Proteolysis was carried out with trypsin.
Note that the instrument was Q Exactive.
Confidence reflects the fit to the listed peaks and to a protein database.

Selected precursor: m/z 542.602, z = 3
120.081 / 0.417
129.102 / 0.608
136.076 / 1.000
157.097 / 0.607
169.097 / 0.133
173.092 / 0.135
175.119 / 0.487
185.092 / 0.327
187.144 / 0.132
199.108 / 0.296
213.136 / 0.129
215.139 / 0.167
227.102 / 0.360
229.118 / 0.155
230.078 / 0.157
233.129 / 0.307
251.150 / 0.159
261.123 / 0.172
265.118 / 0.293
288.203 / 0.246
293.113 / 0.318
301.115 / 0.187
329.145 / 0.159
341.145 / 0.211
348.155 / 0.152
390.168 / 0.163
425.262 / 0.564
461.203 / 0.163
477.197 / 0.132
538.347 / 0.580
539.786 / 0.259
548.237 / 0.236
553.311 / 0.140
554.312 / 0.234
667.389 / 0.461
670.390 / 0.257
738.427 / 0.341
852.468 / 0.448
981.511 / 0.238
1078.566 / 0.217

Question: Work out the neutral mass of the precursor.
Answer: Taking the proton mass 1.00728 off the m/z and then multiplying by 3 gives 1624.784 Da.

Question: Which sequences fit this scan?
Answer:
- SPYEAPENAEIHIR | 99%

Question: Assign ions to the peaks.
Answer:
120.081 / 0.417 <?>
129.102 / 0.608 <?>
136.076 / 1.000 <Imm-Y>
157.097 / 0.607 <a2+>
169.097 / 0.133 <internal-AP>
173.092 / 0.135 <?>
175.119 / 0.487 <y1+>
185.092 / 0.327 <b2+>
187.144 / 0.132 <?>
199.108 / 0.296 <internal-PE-CO>
213.136 / 0.129 <y3++>
215.139 / 0.167 <?>
227.102 / 0.360 <internal-PE>
229.118 / 0.155 <?>
230.078 / 0.157 <?>
233.129 / 0.307 <internal-PY-CO>
251.150 / 0.159 <internal-IH>
261.123 / 0.172 <internal-PY>
265.118 / 0.293 <internal-YE-CO>
288.203 / 0.246 <y2+>
293.113 / 0.318 <internal-YE>
301.115 / 0.187 <?>
329.145 / 0.159 <?>
341.145 / 0.211 <internal-PEN>
348.155 / 0.152 <b3+>
390.168 / 0.163 <internal-PYE>
425.262 / 0.564 <y3+>
461.203 / 0.163 <internal-PYEA>
477.197 / 0.132 <b4+>
538.347 / 0.580 <y4+>
539.786 / 0.259 <y9++>
548.237 / 0.236 <b5+>
553.311 / 0.140 <?>
554.312 / 0.234 <?>
667.389 / 0.461 <y5+>
670.390 / 0.257 <?>
738.427 / 0.341 <y6+>
852.468 / 0.448 <y7+>
981.511 / 0.238 <y8+>
1078.566 / 0.217 <y9+>

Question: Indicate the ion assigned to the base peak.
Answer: m/z 136.076 is labelled Imm-Y, which refers to the immonium ion of tyrosine.

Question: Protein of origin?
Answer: Adenylyl-sulfate kinase (AA0117_g260, A0A177DT11, Alternaria alternata), residues 167 to 180.

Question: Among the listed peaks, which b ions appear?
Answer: b2, b3, b4 and b5.